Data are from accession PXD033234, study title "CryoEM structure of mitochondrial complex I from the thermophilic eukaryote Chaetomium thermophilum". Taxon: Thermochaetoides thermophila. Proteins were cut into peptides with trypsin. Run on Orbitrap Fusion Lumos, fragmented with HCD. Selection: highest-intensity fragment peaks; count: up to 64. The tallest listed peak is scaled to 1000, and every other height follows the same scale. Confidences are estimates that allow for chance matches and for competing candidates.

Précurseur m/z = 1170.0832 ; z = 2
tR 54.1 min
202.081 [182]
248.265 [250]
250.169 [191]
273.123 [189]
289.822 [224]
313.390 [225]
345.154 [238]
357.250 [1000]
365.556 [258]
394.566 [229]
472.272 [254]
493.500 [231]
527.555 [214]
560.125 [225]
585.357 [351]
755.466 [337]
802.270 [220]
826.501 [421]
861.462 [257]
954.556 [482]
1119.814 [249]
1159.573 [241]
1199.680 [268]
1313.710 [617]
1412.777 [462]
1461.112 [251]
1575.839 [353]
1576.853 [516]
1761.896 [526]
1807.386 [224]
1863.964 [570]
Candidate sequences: {"GFNSATGEYVDMIQAGILDPLK": "very likely"}
Modifications: none
Formula: C104H163N25O34S
Calculated mass: 2338.1515 Da
Mass error: +0.1 ppm
Bonds covered: 10 of 21
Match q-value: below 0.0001
From protein: Mitochondrial heat shock protein 60-like protein (CTHT_0006080, G0RYB3)
Observed mass: 2338.152 Da
Residues the ladder does not order: G1-T6, G7-E8, D11-I13, G16-I17, P20-K22
Labelled peaks: 357.250: y3, 1313.710: y12, 1761.896: y16, 1576.853: y14 isotope, 954.556: y9, 1412.777: y13, 826.501: y8, 1575.839: y14, 585.357: y5, 755.466: y7, 472.272: y4, 202.081: NS internal